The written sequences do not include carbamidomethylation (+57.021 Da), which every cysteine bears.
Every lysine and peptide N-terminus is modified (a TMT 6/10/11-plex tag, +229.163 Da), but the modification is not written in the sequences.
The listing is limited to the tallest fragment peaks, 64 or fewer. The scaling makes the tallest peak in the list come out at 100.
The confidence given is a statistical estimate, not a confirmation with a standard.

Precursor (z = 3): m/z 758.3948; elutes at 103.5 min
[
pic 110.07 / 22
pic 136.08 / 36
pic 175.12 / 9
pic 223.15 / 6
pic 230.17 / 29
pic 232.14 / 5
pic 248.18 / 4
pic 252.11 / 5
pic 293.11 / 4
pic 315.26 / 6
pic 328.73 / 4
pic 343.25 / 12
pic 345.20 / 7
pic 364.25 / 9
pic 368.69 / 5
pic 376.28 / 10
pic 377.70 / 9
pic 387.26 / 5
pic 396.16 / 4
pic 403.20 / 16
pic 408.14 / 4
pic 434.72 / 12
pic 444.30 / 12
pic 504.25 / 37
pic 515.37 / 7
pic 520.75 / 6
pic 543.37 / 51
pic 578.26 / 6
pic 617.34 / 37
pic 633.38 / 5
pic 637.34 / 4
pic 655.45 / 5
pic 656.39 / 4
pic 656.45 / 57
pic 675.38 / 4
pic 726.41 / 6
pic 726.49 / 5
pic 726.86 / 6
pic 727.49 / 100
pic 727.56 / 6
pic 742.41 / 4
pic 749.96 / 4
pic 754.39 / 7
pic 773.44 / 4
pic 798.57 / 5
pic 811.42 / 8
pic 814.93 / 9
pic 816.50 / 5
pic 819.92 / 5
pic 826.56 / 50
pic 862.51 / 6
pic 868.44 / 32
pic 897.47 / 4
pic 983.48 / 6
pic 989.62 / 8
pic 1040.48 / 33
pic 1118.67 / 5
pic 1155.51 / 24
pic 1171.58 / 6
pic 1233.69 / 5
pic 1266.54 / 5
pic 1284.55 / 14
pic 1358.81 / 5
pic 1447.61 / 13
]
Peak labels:
| m/z | ion |
|---|---|
| 110.07 | imm(H) |
| 136.08 | imm(Y) |
| 175.12 | y1 |
| 230.17 | tag ion |
| 232.14 | y2 |
| 252.11 | GGH internal |
| 293.11 | YE internal |
| 315.26 | a1 |
| 343.25 | b1 |
| 368.69 | y7-H2O^2+ |
| 377.70 | y7^2+ |
| 403.20 | y4 |
| 408.14 | YED internal |
| 434.72 | y9^2+ |
| 444.30 | b2 |
| 504.25 | y5 |
| 515.37 | a3 |
| 520.75 | y11^2+ |
| 543.37 | b3 |
| 578.26 | y12^2+ |
| 617.34 | y6 |
| 656.45 | b4 |
| 727.49 | b5 |
| 754.39 | y7 |
| 798.57 | a6 |
| 811.42 | y8 |
| 819.92 | b14-H2O^2+ |
| 826.56 | b6 |
| 868.44 | y9 |
| 989.62 | b7 |
| 1040.48 | y11 |
| 1118.67 | b8 |
| 1155.51 | y12 |
| 1233.69 | b9 |
| 1266.54 | y13-H2O |
| 1284.55 | y13 |
| 1447.61 | y14 |
Proposed sequence: ITVIAVYEDGDGGHLTGNGR
Confidence: secure
Precursor mass error: -1.1 ppm
Source protein: Collagen type XII alpha 1 chain (COL12A1, A0ABI7XGY5)
Position in protein: 2092-2111
Protein's organism: Felis catus
Observed mass: 2272.163 Da

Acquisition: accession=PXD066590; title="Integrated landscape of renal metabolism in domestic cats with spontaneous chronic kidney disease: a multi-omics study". Sample organism: Felis catus. The sample: material: kidney medulla. Proteolytic enzyme: trypsin. Source instrument: Orbitrap Fusion Lumos.